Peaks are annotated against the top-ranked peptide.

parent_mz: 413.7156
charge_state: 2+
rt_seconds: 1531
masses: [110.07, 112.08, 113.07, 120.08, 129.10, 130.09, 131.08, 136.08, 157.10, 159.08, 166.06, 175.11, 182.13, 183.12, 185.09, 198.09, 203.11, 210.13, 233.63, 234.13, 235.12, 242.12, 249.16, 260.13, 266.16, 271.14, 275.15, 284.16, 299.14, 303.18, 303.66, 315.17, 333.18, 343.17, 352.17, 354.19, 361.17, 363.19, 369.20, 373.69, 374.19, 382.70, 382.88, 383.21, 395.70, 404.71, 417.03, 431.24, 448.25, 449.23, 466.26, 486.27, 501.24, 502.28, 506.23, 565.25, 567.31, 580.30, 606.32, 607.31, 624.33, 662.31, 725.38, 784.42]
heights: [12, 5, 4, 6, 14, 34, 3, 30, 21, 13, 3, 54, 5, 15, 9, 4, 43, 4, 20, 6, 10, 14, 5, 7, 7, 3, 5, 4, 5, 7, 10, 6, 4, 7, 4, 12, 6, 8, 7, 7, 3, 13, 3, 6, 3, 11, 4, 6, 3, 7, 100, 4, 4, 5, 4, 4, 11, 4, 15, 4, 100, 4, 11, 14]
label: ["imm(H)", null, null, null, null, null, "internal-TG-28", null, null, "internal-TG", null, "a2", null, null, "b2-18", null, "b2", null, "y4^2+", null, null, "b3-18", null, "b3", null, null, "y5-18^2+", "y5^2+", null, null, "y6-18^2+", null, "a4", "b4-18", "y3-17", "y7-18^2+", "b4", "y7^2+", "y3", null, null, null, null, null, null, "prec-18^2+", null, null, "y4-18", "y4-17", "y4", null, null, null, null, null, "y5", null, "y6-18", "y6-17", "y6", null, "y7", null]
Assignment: TTGTPGHR
Match probability: 98%
PTMs: none
Monoisotopic mass: 825.4093 Da
Intensity explained: 64%
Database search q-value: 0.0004
Precursor neutral mass: 825.417 Da
Termini: one end was not made by the enzyme

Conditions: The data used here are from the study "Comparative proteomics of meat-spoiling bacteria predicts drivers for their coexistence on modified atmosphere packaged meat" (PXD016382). Conditions of this sample: material: bacterial cells; medium: meat simulation medium; time: exponential growth phase. Proteins were subjected to digestion with trypsin. MS instrument: Q Exactive HF-X | fragmentation: HCD.